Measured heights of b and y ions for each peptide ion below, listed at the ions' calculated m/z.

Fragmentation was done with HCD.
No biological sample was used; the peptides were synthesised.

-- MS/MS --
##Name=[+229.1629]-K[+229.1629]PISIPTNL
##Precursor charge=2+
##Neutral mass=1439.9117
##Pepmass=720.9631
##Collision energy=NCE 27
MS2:
246.145	13 (y2)
347.193	4 (y3)
442.802	11 (b4(2+))
444.245	100 (y4)
499.344	71 (b5(2+))
547.871	8 (b6(2+))
557.329	4 (y5)
587.428	26 (b1)
598.394	27 (b7(2+))
655.416	45 (b8(2+))
797.565	8 (b3)
854.498	7 (y8)
884.597	12 (b4)
997.681	70 (b5)
1195.781	3 (b7)

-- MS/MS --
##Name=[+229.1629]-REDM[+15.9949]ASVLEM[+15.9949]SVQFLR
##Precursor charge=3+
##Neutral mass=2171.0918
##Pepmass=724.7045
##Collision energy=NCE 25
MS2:
175.119	38 (y1)
288.203	12 (y2)
315.674	100 (b3(2+))
435.271	12 (y3)
468.226	12 (b6(2+))
517.761	38 (b7(2+))
563.330	25 (y4)
574.303	62 (b8(2+))
638.824	50 (b9(2+))
749.430	25 (y6)
755.858	12 (b11(2+))
805.392	12 (b12(2+))
869.421	25 (b13(2+))
896.466	25 (y7)
999.497	38 (b15(2+))
1025.508	38 (y8)
1138.593	25 (y9)
1542.766	25 (y13)

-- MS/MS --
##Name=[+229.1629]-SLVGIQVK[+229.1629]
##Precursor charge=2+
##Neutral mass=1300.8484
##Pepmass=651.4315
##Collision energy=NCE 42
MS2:
317.202	100 (b1)
376.276	78 (y1)
430.286	96 (b2)
475.344	39 (y2)
529.355	46 (b3)
586.376	90 (b4)
603.403	35 (y3)
699.460	33 (b5)
716.487	14 (y4)
773.508	36 (y5)
827.519	29 (b6)
872.577	12 (y6)
926.587	8 (b7)
985.661	5 (y7)

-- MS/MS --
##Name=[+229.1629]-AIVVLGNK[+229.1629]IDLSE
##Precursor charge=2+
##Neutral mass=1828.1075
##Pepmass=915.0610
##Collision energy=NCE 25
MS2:
301.207	13 (b1)
414.291	21 (b2)
513.360	23 (b3)
576.288	2 (y5)
612.428	25 (b4)
627.421	12 (b8(2+))
683.963	26 (b9(2+))
725.512	26 (b5)
741.476	100 (b10(2+))
782.534	7 (b6)
798.018	46 (b11(2+))
841.534	36 (b12(2+))
933.545	3 (y6)
1047.588	6 (y7)
1104.610	29 (y8)
1217.694	19 (y9)
1253.835	1 (b8)
1316.762	14 (y10)
1415.831	11 (y11)
1528.915	4 (y12)

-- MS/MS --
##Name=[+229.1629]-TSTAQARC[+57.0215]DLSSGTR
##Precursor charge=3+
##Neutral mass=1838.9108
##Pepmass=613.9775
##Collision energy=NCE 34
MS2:
175.119	74 (y1)
276.167	10 (y2)
331.218	14 (b1)
333.188	8 (y3)
418.250	12 (b2)
420.220	15 (y4)
473.269	16 (b7(2+))
507.252	31 (y5)
519.298	34 (b3)
526.251	3 (y9(2+))
553.285	6 (b8(2+))
590.335	49 (b4)
610.798	100 (b9(2+))
620.336	82 (y6)
625.799	2 (y11(2+))
661.318	9 (y12(2+))
667.340	16 (b10(2+))
710.856	18 (b11(2+))
718.393	34 (b5)
735.363	24 (y7)
754.372	15 (b12(2+))
755.357	24 (y14(2+))
782.883	26 (b13(2+))
789.430	14 (b6)
833.407	26 (b14(2+))
895.394	41 (y8)

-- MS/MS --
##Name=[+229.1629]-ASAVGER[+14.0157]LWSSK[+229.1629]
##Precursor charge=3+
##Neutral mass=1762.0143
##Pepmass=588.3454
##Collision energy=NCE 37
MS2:
301.207	28 (b1)
376.276	33 (y1)
388.239	12 (b2)
457.766	29 (b7(2+))
459.276	25 (b3)
463.308	43 (y2)
510.314	43 (y6(2+))
514.309	6 (b8(2+))
550.340	100 (y3)
558.345	34 (b4)
603.346	10 (y8(2+))
615.366	24 (b5)
650.864	6 (b10(2+))
652.880	8 (y9(2+))
688.398	11 (y10(2+))
694.380	8 (b11(2+))
731.914	42 (y11(2+))
736.419	77 (y4)
744.409	38 (b6)
849.503	30 (y5)

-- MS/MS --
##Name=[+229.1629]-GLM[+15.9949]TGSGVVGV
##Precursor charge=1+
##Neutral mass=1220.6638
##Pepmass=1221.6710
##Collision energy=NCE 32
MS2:
274.176	4 (y3)
287.192	29 (b1)
400.276	73 (b2)
547.311	33 (b3)
648.359	27 (b4)
705.380	19 (b5)
792.412	27 (b6)
849.434	54 (b7)
948.502	100 (b8)
1047.571	71 (b9)
1104.592	12 (b10)

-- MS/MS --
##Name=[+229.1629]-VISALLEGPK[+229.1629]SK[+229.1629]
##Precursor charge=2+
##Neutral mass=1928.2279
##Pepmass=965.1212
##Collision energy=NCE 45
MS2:
329.239	100 (b1)
376.276	24 (y1)
442.323	40 (b2)
463.308	18 (y2)
529.355	60 (b3)
600.392	61 (b4)
713.476	37 (b5)
744.464	2 (y10(2+))
917.618	15 (y4)
955.603	7 (b7)
974.640	28 (y5)
1012.624	4 (b8)
1103.682	9 (y6)
1216.767	7 (y7)
1329.851	2 (y8)
1400.888	2 (y9)
1487.920	1 (y10)
1601.004	1 (y11)